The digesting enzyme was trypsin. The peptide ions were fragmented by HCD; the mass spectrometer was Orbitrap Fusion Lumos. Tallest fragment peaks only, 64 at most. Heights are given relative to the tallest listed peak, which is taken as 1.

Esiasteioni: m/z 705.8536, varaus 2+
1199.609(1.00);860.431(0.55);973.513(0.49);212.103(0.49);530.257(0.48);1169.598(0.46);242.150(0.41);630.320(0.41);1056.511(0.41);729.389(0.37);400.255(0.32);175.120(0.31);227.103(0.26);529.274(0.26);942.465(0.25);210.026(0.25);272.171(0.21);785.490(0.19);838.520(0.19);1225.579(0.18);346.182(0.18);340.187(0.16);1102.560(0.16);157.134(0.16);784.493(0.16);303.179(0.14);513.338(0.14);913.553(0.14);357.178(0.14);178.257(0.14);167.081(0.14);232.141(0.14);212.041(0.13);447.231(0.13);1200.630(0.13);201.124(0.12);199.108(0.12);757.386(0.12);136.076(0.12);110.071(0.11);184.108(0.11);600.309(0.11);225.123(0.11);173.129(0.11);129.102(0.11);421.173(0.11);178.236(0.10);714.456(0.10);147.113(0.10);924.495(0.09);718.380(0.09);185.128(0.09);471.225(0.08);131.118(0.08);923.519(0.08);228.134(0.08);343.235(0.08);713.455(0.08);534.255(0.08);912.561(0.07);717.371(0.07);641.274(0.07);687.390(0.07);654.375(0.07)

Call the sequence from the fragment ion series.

Precursor m/z 705.8536, charge 2+, neutral mass 1409.693 Da.

For the y series, read from the C-terminus and start from water plus a proton (19.018):
y1 175.120: +156.102 = R
y2 303.179: +128.059 = Q
y4 529.274: +226.095 = a gap consistent with E + P
y5 630.320: +101.046 = T
y6 729.389: +99.069 = V
y7 860.431: +131.042 = M
y8 973.513: +113.082 = L/I
y9 1102.560: +129.047 = E
y10 1199.609: +97.049 = P
Interval from the last y ion to the full peptide (MH+): 211.09 = a gap consistent with N + P

From these steps alone: [211.09 Da]PELMVT[226.095 Da]QR. Any L could be I.

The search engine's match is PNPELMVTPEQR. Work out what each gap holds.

- PN: calculated 211.096, observed 211.09
- PE: calculated 226.095, observed 226.095
Peptide mass: 1409.697 Da (calculated).

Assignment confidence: secure, 98%
Peak annotations: 175.120 -> y1, 184.108 -> a2, 212.103 -> b2, 303.179 -> y2, 340.187 -> PEL internal, 421.173 -> b4-NH3, 471.225 -> PELM internal, 529.274 -> y4, 534.255 -> b5-NH3, 600.309 -> y10²⁺, 630.320 -> y5, 729.389 -> y6, 860.431 -> y7, 973.513 -> y8, 1102.560 -> y9, 1199.609 -> y10